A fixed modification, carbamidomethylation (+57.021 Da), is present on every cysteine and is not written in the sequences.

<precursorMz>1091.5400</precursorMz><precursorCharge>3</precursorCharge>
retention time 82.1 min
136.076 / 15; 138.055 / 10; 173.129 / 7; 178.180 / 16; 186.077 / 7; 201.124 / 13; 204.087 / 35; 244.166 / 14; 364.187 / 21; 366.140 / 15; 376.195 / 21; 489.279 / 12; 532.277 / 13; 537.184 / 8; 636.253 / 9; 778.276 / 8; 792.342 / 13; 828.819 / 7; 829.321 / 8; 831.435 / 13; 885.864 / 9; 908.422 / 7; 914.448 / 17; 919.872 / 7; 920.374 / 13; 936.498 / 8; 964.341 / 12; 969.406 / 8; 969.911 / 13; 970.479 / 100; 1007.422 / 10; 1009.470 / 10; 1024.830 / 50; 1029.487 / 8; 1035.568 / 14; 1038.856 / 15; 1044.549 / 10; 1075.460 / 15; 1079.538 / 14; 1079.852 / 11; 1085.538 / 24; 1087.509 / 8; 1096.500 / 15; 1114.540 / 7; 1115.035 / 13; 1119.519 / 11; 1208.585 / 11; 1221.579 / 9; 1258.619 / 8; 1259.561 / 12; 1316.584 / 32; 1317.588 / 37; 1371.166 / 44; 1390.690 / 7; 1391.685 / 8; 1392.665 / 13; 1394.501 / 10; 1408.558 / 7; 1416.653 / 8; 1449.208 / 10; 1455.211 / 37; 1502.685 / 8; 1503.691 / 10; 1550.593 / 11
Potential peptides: {"LNDHFPLVVWQTGSGTQ(deam)TNMNVNEVISNR at M+1": 0.35, "LNDHFPLVVWQ(deam)TGSGTQTNMNVNEVISNR at M+1": 0.30}
Labelled peaks, taking the likeliest candidate: precursor-NH3^3 = 1085.54, y3 = 376.20, b9 = 1035.57, b20^2+i = 1115.04, y7 = 831.44, y4 = 489.28, y13-NH3+i = 1503.69, y9 = 1044.55, y13-NH3 = 1502.69, b8 = 936.50, y12+i = 1391.69, b20^2 = 1114.54, y12 = 1390.69

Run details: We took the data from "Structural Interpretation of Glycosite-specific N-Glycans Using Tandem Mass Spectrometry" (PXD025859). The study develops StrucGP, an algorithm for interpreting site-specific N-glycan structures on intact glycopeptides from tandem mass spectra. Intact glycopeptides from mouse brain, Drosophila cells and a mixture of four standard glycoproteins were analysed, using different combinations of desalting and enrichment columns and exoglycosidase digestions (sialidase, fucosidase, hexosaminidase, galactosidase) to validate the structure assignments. Experimental condition: organism: Mus musculus; material: brain; treatment: sialidase. Enzyme used for proteolysis: trypsin. How were the spectra acquired? On Orbitrap Fusion Lumos, using HCD.